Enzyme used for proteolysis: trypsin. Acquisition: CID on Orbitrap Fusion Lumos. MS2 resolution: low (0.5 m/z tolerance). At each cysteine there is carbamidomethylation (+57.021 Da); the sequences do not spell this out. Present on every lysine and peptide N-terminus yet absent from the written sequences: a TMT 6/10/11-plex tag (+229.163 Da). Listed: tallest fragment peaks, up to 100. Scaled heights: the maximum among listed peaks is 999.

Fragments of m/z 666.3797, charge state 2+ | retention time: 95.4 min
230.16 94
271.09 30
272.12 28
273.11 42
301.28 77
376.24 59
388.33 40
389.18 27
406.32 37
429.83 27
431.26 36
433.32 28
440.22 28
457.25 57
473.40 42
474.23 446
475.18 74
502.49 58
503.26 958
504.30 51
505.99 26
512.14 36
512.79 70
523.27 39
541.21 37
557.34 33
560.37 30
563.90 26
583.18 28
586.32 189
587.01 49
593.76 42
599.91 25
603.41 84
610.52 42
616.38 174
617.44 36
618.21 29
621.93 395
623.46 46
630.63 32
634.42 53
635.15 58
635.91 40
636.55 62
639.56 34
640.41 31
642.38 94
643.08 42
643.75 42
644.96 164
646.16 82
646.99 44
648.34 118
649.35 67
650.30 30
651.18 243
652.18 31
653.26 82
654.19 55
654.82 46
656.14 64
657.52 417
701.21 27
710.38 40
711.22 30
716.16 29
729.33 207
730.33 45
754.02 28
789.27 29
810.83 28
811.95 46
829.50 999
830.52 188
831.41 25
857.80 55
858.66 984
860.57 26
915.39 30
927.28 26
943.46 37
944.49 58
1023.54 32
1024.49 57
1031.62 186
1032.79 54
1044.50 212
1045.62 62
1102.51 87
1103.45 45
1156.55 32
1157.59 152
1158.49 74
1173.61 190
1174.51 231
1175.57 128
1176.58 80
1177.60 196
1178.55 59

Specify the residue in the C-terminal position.
R = arginine.

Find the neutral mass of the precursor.
Neutral mass = 2 × (m/z − 1.00728) = 1330.745 Da.

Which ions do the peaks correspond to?
| m/z | ion |
|---|---|
| 301.28 | b1 |
| 388.33 | b2 |
| 457.25 | y3-NH3 |
| 474.23 | y3 |
| 503.26 | b3 |
| 504.30 | b3 isotope |
| 586.32 | y4-NH3 |
| 603.41 | y4 |
| 616.38 | b4 |
| 617.44 | b4 isotope |
| 657.52 | precursor-H2O^2+ |
| 729.33 | b5 |
| 730.33 | b5 isotope |
| 829.50 | y6 |
| 830.52 | y6 isotope |
| 858.66 | b6 |
| 944.49 | y7 |
| 1031.62 | y8 |
| 1032.79 | y8 isotope |
| 1044.50 | b7 |
| 1045.62 | b7 isotope |
| 1157.59 | b8 |
| 1158.49 | b8 isotope |

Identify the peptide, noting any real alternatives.
ASDLLEWIR - confident

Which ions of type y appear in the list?
y3, y4, y6, y7 and y8.

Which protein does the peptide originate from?
Alpha-actinin-1 (ACTN1, P12814), residues 283 to 291; number of other genes with the same peptide: 1.

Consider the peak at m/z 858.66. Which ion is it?
Peak at m/z 858.66, assigned b6: the first 6 residues (ASDLLE), charge 1+.

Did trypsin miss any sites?
Missed cleavages: none.